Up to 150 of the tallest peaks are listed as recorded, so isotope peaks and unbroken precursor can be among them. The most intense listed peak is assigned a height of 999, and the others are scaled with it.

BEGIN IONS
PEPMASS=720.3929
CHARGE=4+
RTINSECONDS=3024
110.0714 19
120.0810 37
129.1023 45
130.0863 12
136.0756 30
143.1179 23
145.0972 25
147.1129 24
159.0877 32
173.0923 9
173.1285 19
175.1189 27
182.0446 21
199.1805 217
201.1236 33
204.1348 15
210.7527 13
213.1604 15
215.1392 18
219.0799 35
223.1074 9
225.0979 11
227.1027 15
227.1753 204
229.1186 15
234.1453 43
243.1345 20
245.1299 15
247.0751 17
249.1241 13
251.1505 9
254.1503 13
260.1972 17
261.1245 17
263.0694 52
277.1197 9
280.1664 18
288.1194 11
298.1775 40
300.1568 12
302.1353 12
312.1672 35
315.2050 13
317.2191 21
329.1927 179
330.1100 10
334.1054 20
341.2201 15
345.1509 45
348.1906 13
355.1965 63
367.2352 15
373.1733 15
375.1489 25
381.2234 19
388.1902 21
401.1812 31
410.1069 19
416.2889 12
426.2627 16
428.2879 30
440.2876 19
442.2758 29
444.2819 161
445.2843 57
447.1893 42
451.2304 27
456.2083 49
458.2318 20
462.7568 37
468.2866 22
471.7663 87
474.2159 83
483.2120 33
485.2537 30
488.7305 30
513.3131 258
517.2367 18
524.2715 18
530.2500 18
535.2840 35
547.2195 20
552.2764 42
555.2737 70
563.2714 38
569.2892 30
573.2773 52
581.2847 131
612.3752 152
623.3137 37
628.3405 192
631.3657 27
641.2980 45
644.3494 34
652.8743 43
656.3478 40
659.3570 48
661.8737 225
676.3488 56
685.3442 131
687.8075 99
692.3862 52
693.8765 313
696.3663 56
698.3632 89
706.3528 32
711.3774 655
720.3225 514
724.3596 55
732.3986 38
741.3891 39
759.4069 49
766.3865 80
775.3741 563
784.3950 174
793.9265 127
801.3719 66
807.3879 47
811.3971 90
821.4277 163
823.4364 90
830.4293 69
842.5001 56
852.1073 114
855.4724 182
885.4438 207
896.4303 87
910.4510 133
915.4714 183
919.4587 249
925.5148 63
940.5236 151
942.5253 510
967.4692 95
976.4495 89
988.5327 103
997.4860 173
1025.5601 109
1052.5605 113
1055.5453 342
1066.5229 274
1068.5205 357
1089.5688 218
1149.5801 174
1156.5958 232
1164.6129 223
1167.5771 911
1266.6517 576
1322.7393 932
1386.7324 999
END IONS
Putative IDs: unidentified
Measured neutral mass: 2877.542 Da

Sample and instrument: Sample source (organism): Polytomella sp. SAG 198.80. Sample details: strain: SAG 198.80; material: cells; medium: HBP medium with butyrate (1 gC/L); time: exponential growth phase. The digestion used trypsin. The mass spectrometer was Q Exactive HF.